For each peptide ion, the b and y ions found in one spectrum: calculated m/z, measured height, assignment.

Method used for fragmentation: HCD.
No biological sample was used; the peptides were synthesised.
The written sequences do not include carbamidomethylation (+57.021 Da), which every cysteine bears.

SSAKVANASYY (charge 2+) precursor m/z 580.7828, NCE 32
175.071 138 b2+
182.081 999 y1+
329.680 102 b7++
345.145 685 y2+
365.198 118 b8++
374.203 71 b4+
408.714 54 b9++
473.272 229 b5+
537.267 34 y10++
544.309 255 b6+
658.352 241 b7+
729.389 344 b8+
816.421 552 b9+
979.484 117 b10+
986.494 44 y9+

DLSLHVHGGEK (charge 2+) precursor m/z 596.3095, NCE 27
147.113 185 y1+
229.118 277 b2+
276.155 52 y2+
316.150 342 b3+
333.177 60 y3+
382.196 270 y7++
390.198 342 y4+
429.234 27 b4+
438.738 320 y8++
458.735 16 b9++
482.254 999 y9++
523.257 162 b10++
527.257 505 y5+
538.796 701 y10++
566.293 320 b5+
626.326 506 y6+
665.362 286 b6+
763.385 814 y7+
802.421 170 b7+
859.442 29 b8+
876.469 176 y8+
916.464 55 b9+
963.501 447 y9+
1045.506 192 b10+

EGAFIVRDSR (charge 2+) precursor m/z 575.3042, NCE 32
175.119 50 y1+
187.071 35 b2+
258.108 60 b3+
262.151 999 y2+
316.677 5 y5++
373.219 11 y6++
377.178 54 y3+
405.177 35 b4+
446.754 20 y7++
482.272 12 y8++
510.783 172 y9++
518.261 16 b5+
533.279 4 y4+
617.329 3 b6+
632.347 18 y5+
745.432 11 y6+
773.430 16 b7+
888.457 645 b8+
892.500 4 y7+
975.489 20 b9+

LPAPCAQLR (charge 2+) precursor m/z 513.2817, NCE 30
175.119 53 y1+
211.144 323 b2+
282.181 167 b3+
288.203 12 y2+
372.695 999 y6++
408.213 107 y7++
456.740 436 y8++
487.299 61 y4+
647.329 122 y5+
744.382 993 y6+
815.419 409 y7+
912.472 154 y8+

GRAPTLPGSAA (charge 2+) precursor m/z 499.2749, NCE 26
161.092 149 y2+
248.124 31 y3+
298.679 6 b6++
305.146 8 y4+
347.206 41 b7++
375.716 46 b8++
402.198 613 y5+
419.233 139 b9++
454.751 99 b10++
483.267 35 b5+
515.282 16 y6+
596.352 999 b6+
693.404 6 b7+
713.383 5 y8+
750.426 100 b8+
837.458 245 b9+
908.495 31 b10+

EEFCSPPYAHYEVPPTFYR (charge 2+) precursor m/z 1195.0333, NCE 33
175.119 60 y1+
259.092 102 b2+
338.182 22 y2+
406.161 28 b3+
683.351 52 y5+
780.404 999 y6+
820.399 64 y13++
868.925 888 y14++
879.472 139 y7+
912.441 67 y15++
1008.515 127 y8+
1081.430 26 b9+
1171.578 197 y9+
1218.488 71 b10+
1308.637 244 y10+
1379.674 81 y11+
1510.594 71 b12+
1542.738 20 y12+
1609.663 56 b13+
1639.790 61 y13+
1736.843 46 y14+

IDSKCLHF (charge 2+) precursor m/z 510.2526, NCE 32
166.086 999 y1+
229.118 378 b2+
303.145 449 y2+
396.197 804 y6++
427.713 225 b7++
453.711 704 y7++
576.260 426 y4+
604.276 129 b5+
704.355 211 y5+
717.360 98 b6+
791.387 782 y6+
854.419 104 b7+
906.414 839 y7+

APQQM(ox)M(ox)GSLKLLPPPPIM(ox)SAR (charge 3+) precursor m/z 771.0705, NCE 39
169.097 281 b2+
175.119 740 y1+
246.156 89 y2+
297.156 123 b3+
297.157 123 y5++
333.188 116 y3+
345.684 259 y6++
394.210 999 y7++
425.214 209 b4+
442.737 740 y8++
491.263 252 y9++
572.250 74 b5+
593.308 70 y5+
609.305 116 b11++
690.360 422 y6+
719.285 119 b6+
787.413 840 y7+
863.339 134 b8+
884.466 634 y8+
976.423 168 b9+
981.519 912 y9+
1094.603 73 y10+
1104.518 67 b10+

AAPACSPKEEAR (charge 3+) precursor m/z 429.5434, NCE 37
143.081 291 b2+
175.119 222 y1+
240.134 19 b3+
246.156 573 y2+
316.672 67 y5++
365.198 379 y6++
375.199 258 y3+
408.714 237 y7++
471.202 21 b5+
488.729 262 y8++
504.241 559 y4+
524.248 443 y9++
572.774 114 y10++
632.336 233 y5+
655.287 17 b7+
729.389 999 y6+
816.421 548 y7+
976.452 255 y8+
1047.489 212 y9+